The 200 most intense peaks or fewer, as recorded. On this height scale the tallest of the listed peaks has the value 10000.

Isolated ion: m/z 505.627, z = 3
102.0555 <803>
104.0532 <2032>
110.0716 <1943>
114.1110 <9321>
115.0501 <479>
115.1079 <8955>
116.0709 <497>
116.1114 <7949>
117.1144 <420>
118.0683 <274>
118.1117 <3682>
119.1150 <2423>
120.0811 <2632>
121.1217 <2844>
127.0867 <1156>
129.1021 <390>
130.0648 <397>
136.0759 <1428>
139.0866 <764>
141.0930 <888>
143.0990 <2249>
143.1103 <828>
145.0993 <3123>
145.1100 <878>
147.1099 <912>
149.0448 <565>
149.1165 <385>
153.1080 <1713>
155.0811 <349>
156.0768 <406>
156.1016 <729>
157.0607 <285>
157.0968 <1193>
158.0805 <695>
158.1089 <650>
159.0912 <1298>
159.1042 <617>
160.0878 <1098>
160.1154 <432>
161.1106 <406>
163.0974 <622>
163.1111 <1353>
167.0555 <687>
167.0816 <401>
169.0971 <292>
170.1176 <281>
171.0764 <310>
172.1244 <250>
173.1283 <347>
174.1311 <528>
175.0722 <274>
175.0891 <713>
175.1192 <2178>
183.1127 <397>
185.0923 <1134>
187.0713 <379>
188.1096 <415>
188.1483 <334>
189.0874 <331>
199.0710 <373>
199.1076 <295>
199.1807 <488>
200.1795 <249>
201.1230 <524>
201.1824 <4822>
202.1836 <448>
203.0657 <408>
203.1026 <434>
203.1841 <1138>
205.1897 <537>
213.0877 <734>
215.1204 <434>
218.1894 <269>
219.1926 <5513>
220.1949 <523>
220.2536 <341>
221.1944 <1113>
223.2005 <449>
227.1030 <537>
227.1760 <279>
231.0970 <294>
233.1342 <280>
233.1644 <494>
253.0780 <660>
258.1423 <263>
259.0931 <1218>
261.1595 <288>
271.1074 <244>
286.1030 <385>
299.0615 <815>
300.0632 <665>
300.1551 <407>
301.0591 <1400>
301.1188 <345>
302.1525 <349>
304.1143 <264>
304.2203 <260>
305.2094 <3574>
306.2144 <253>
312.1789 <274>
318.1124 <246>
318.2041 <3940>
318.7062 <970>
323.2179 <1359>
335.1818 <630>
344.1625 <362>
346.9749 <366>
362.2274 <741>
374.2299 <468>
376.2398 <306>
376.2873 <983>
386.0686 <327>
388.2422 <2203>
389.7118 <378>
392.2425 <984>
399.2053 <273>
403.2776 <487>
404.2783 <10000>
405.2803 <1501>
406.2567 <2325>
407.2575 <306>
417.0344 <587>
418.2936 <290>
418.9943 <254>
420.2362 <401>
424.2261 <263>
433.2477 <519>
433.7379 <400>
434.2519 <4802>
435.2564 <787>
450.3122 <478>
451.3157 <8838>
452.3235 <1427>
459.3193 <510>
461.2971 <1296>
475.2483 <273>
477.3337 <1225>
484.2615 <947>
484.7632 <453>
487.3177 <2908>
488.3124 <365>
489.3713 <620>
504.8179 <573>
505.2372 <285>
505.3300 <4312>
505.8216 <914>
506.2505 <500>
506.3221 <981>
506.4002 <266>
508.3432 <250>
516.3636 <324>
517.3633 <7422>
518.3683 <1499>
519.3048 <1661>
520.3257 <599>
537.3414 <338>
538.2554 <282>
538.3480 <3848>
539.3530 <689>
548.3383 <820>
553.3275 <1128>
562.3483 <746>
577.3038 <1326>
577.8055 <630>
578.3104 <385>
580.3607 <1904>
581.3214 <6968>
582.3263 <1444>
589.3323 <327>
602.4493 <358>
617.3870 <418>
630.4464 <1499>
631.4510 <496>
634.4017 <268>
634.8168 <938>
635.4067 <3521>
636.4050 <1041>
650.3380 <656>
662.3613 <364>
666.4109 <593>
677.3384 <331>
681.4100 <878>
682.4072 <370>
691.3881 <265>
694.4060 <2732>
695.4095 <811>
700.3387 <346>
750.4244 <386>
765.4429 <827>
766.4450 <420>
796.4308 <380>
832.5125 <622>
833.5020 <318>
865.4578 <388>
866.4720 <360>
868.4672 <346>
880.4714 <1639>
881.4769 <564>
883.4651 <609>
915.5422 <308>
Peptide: [iTRAQ8plex]-EFLADPSK[iTRAQ8plex] [99%]
Calculated mass: 1513.8602 Da; Explained intensity: 39%; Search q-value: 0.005; Species: Penaeus vannamei; Residues the ladder does not order: none
Labelled peaks:
E immonium	102.06
reporter	114.11
reporter	115.11
reporter	116.11
reporter	117.11
reporter	118.11
reporter	119.12
reporter	121.12
LAD internal	300.16
tag ion	305.21
tag ion isotope	306.21
y3^2	318.20
y3^2 isotope	318.71
a1	406.26
a1 isotope	407.26
b1	434.25
b1 isotope	435.26
y1	451.32
y1 isotope	452.32
y2	538.35
y2 isotope	539.35
a2	553.33
b2	581.32
b2 isotope	582.33
y3-H2O	617.39
y3	635.41
y3 isotope	636.41
a3	666.41
b3	694.41
b3 isotope	695.41
y4	750.42
b4	765.44
b4 isotope	766.45
b5	880.47
b5 isotope	881.48

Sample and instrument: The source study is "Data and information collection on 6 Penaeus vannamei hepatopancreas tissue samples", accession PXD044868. Species sampled: Penaeus vannamei. Experimental condition: material: hepatopancreas; treatment: white spot syndrome virus infection; time: 12 h post infection. Proteolysis was carried out with trypsin. The mass spectrometer was Q Exactive HF.